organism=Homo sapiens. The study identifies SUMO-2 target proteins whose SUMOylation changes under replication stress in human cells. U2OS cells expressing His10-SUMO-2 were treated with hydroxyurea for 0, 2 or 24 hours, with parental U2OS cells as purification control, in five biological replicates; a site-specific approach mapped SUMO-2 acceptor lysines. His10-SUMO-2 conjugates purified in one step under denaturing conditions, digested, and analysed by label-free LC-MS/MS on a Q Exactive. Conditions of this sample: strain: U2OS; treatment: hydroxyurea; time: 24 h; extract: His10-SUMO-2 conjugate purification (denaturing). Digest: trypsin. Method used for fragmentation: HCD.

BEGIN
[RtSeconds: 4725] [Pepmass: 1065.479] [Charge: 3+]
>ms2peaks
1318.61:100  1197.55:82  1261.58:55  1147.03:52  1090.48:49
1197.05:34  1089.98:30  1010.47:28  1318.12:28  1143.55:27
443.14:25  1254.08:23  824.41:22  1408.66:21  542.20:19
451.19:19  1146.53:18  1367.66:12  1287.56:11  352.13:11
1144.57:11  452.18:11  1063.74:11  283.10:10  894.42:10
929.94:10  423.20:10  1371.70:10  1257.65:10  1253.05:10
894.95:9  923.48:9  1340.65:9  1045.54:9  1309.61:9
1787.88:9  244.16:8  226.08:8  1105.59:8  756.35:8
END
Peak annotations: y20^2 M+1 at 1197.55, y21^2 at 1261.58, y18^2 M+1 at 1090.48, y20^2 at 1197.05, y18^2 at 1089.98, y22^2 at 1318.12, y9 at 1143.55, b4-H2O at 443.14, y6 at 824.41, b5-H2O at 542.20, y19^2 at 1146.53, y23^2 at 1367.66, b3-H2O at 283.10, y15^2 at 894.42, y16^2 at 929.94, y21-NH3^2 at 1253.05, y7 at 923.48, y22-NH3^2 at 1309.61, y15 at 1787.88, y2 at 244.16, b2-H2O at 226.08
Best candidate: ENGC[Carbamidomethyl]VLETLC[Carbamidomethyl]C[Carbamidomethyl]AGC[Carbamidomethyl]SLNLGYVYRC[Carbamidomethyl]TPK
Match probability: 0.90
Calculated mass: 3193.4123 Da | Share of listed intensity explained: 57% | Observed mass: 3193.415 Da | Order not fixed by the main ion series: E1-C4, G13-L18, G19-Y20, Y22-T25, P26-K27